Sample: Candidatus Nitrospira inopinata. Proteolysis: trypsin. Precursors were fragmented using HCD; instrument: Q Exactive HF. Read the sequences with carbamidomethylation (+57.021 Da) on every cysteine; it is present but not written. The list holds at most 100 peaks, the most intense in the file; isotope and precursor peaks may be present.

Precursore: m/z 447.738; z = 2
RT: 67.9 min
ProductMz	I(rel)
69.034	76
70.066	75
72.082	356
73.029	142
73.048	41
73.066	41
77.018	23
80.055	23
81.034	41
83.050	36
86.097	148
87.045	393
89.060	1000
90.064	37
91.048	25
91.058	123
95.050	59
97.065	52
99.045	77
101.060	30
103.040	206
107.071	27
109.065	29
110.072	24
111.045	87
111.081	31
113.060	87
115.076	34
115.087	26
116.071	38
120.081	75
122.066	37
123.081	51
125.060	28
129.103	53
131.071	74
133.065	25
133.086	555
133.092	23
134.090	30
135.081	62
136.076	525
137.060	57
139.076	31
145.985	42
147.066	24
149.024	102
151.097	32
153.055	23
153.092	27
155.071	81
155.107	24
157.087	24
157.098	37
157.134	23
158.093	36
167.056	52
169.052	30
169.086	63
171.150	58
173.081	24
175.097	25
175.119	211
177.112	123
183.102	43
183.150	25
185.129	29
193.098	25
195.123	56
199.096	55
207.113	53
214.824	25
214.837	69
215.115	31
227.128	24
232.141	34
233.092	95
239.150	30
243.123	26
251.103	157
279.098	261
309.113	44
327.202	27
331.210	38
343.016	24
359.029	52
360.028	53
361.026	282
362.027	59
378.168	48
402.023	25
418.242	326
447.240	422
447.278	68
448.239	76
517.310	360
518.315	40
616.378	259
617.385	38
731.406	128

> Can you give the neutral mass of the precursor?
Computed: 893.461 Da. Method: (m/z − 1.00728) × 2.

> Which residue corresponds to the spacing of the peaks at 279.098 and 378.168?
The interval measures 99.070 and matches valine (V), residue mass 99.068.

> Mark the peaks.
175.119: y1
232.141: y2
331.210: y3
418.242: y4
517.310: y5
616.378: y6
731.406: y7
279.098: b2
378.168: b3
158.093: y1-NH3
215.115: y2-NH3
251.103: a2
72.082: immonium V
136.076: immonium Y
518.315: y5 isotope
617.385: y6 isotope

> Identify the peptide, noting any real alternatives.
{"YDVVSVGR": "firm"}